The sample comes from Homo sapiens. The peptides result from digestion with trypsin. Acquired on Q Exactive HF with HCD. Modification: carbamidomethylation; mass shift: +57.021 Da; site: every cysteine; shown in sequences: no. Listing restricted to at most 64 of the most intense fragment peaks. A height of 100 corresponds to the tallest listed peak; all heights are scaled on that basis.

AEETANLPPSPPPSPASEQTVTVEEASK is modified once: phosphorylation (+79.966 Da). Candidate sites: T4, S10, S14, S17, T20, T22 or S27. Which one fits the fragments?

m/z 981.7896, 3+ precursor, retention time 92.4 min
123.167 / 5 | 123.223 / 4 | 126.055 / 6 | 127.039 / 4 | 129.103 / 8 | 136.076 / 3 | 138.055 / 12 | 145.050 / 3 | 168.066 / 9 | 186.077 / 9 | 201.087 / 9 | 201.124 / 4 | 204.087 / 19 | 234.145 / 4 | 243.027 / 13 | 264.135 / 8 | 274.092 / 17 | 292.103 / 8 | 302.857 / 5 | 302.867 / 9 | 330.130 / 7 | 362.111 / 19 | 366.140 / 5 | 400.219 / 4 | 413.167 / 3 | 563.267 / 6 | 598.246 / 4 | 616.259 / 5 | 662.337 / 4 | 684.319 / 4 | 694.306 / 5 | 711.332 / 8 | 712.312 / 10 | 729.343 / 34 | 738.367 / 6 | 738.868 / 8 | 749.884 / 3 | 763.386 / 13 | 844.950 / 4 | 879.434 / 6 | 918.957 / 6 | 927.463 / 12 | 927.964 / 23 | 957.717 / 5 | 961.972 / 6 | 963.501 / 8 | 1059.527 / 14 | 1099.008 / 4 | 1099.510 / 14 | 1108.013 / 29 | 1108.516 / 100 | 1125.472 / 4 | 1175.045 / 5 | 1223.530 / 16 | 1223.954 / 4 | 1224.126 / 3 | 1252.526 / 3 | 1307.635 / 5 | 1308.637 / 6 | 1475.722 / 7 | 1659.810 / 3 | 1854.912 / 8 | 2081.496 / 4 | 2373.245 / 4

What is seen for y18++ at 927.463 and y16 at 1659.810 fits S10 and does not fit S14. Ion evidence (b6 at 616.259, b7 at 729.343 and y21++ at 1108.013) fits S10, not T4. A fit to y14++ at 738.367, y18++ at 927.463 and y14 at 1475.722 is obtained with S10 and not with S17. S10 is the site: AEETANLPPS[Phospho]PPPSPASEQTVTVEEASK.

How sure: very high
Assigned peaks:
y1-H2O	129.103
b2	201.087
y2	234.145
b3	330.130
int(PPS[Phospho])	362.111
int(TANL)	400.219
b4-H2O	413.167
y5	563.267
b6-H2O	598.246
b6	616.259
y6	662.337
b7-H2O	711.332
b7-NH3	712.312
b7	729.343
y14++	738.367
y14++ 13C	738.868
y7	763.386
y18-NH3++	918.957
y18++	927.463
y18++ 13C	927.964
y19-H3PO4++	961.972
y9	963.501
y21-H2O++	1099.008
y21-NH3++	1099.510
y21++	1108.013
y12	1307.635
y12 13C	1308.637
y14	1475.722
y16	1659.810